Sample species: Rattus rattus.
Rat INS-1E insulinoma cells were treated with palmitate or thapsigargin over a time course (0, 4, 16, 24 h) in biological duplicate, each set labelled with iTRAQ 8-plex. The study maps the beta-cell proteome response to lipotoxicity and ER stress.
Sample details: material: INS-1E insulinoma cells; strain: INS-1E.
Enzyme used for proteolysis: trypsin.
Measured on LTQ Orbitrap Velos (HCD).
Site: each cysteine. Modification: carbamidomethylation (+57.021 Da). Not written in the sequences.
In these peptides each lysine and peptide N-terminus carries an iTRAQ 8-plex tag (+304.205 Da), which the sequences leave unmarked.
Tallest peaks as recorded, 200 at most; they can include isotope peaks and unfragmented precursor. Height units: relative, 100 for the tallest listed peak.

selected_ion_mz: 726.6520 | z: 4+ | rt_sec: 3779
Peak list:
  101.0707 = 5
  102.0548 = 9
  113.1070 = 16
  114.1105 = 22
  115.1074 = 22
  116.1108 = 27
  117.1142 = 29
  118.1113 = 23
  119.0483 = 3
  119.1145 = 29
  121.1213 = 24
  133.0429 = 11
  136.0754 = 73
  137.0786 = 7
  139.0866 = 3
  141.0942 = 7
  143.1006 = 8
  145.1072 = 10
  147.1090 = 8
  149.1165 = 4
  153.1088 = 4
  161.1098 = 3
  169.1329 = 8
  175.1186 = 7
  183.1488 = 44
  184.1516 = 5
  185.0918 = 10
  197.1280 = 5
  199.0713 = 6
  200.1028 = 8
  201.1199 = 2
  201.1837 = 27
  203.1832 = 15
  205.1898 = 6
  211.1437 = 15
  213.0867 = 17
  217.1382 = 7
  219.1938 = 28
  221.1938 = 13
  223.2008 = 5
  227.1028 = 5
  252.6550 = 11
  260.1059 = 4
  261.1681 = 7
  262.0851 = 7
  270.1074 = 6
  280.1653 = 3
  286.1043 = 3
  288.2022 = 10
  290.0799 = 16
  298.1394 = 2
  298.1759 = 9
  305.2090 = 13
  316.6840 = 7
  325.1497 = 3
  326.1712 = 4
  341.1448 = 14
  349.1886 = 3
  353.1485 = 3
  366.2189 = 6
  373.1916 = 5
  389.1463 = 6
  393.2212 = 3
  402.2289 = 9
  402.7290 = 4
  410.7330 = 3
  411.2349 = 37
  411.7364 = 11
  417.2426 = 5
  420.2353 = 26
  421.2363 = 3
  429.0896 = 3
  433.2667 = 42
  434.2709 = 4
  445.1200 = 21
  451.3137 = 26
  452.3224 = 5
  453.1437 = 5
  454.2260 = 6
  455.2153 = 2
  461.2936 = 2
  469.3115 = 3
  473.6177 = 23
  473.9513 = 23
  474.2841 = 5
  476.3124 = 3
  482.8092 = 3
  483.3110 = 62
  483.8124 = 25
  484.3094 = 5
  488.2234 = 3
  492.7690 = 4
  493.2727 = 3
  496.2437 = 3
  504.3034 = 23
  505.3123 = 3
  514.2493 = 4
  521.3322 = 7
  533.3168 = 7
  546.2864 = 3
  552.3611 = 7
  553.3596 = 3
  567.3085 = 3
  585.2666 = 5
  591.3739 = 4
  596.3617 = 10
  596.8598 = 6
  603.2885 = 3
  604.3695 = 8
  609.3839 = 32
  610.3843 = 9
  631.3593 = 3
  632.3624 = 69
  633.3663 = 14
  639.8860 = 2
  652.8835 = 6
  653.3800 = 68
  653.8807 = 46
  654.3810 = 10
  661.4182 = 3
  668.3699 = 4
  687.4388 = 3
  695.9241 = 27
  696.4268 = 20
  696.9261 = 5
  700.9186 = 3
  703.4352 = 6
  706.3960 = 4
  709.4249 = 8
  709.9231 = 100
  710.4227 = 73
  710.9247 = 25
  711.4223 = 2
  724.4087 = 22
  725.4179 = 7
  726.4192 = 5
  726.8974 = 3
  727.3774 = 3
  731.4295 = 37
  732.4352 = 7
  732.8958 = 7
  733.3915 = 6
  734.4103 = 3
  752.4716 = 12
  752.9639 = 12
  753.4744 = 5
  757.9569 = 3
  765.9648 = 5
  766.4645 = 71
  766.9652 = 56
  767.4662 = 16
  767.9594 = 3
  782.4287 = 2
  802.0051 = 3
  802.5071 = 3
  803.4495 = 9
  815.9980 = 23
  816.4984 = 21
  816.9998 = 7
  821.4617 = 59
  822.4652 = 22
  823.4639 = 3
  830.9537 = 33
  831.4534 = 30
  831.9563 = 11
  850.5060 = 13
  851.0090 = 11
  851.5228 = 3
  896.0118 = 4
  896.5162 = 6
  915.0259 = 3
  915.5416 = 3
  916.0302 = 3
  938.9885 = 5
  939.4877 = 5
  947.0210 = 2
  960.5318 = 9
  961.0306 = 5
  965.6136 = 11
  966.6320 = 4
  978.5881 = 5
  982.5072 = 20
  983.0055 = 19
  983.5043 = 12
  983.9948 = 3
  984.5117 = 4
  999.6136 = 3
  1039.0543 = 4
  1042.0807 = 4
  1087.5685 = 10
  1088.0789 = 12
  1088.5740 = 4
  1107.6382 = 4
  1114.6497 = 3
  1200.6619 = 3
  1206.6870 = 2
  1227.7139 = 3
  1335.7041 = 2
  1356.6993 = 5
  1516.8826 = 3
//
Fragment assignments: 451.3137 [y1], 552.3611 [y2], 609.3839 [y3], 724.4087 [y4], 821.4617 [y5], 411.2349 [y5++], 492.7690 [y6++], 420.2353 [b1], 533.3168 [b2], 965.6136 [b3], 483.3110 [b3++], 596.3617 [b5++], 653.3800 [b6++], 709.9231 [b7++], 766.4645 [b8++], 815.9980 [b9++], 896.0118 [b10++], 960.5318 [b11++], 591.3739 [y3-H2O], 706.3960 [y4-H2O], 803.4495 [y5-H2O], 402.2289 [y5-H2O++], 700.9186 [b7-H2O++], 757.9569 [b8-NH3++], 185.0918 [internal PD-CO], 213.0867 [internal PD], 227.1028 [internal PE], 260.1059 [internal VC], 262.0851 [internal CE-CO], 270.1074 [internal PDG], 290.0799 [internal CE], 341.1448 [internal PEN], 373.1916 [internal LVC], 389.1463 [internal VCE], 453.1437 [internal CEY], 454.2260 [internal PENL], 567.3085 [internal PENLL], 102.0548 [imm E], 133.0429 [imm C(cam)], 136.0754 [imm Y], 305.2090 [intact tag], 113.1070 [reporter ion], 114.1105 [reporter ion], 115.1074 [reporter ion], 116.1108 [reporter ion], 117.1142 [reporter ion], 118.1113 [reporter ion], 119.1145 [reporter ion], 121.1213 [reporter ion], 137.0786 [imm Y isotope], 402.7290 [y5-H2O++ isotope], 411.7364 [y5++ isotope], 421.2363 [b1 isotope], 452.3224 [y1 isotope], 483.8124 [b3++ isotope], 484.3094 [b3++ 2nd isotope], 493.2727 [y6++ isotope], 553.3596 [y2 isotope], 596.8598 [b5++ isotope], 610.3843 [y3 isotope], 653.8807 [b6++ isotope], 654.3810 [b6++ 2nd isotope], 710.4227 [b7++ isotope], 710.9247 [b7++ 2nd isotope], 711.4223 [b7++ 3rd isotope], 725.4179 [y4 isotope], 726.4192 [y4 2nd isotope], 766.9652 [b8++ isotope], 767.4662 [b8++ 2nd isotope], 767.9594 [b8++ 3rd isotope], 816.4984 [b9++ isotope], 816.9998 [b9++ 2nd isotope], 822.4652 [y5 isotope], 823.4639 [y5 2nd isotope], 896.5162 [b10++ isotope], 961.0306 [b11++ isotope], 966.6320 [b3 isotope]
Proposed peptide: DIKPENLLVCEYPDGTK (prob. 99%)
Formula: C108[13C]21H211N30[15N]3O39S
Share of listed intensity explained: 57%
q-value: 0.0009
Observed mass: 2902.579 Da
Residues the ladder does not order: P4-E5